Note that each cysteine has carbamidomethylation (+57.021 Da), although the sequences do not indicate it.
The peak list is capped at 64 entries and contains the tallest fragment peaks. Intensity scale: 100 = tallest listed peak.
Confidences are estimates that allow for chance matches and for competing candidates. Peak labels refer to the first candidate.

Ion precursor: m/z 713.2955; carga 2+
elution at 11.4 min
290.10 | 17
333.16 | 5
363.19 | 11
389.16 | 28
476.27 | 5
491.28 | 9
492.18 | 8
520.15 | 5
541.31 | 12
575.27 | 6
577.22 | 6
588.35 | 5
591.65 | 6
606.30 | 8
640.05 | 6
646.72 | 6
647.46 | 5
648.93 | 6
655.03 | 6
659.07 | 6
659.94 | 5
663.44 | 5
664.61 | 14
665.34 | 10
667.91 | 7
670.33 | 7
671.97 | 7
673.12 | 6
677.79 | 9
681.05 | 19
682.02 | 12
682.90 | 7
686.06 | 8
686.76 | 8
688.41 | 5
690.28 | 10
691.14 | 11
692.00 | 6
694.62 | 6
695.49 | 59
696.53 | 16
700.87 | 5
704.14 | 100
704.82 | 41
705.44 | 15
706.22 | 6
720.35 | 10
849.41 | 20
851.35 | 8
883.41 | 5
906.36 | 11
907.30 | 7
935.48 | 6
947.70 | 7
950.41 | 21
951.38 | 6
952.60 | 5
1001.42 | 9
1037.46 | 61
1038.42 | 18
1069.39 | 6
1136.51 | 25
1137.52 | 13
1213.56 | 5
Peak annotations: y3 (363.19); y4 (491.28); y5 (606.30); y6 (720.35); y7 (849.41); y8 (950.41); y9 (1037.46); y10 (1136.51); b2 (290.10); b3 (389.16); b4 (476.27); b5 (577.22); b8 (935.48); y5-H2O (588.35); b6-H2O (688.41); p-H2O++ (704.14); y8 M+1 (951.38); y9 M+1 (1038.42); y10 M+1 (1137.52)
Peptide call: CEVSTENDQSTR
How sure: 90%
Close rivals: n/a
Mods: only the fixed ones; Matched intensity: 46%; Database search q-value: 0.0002; Order not shown by the fragments: C1-E2, S10-R12

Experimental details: Sample details: run type: standard; material: synthetic tryptic peptide pool. Instrument: Orbitrap Fusion ETD, CID. The fragment scans are low resolution (about ±0.5 m/z). Origin: chemical peptide synthesis.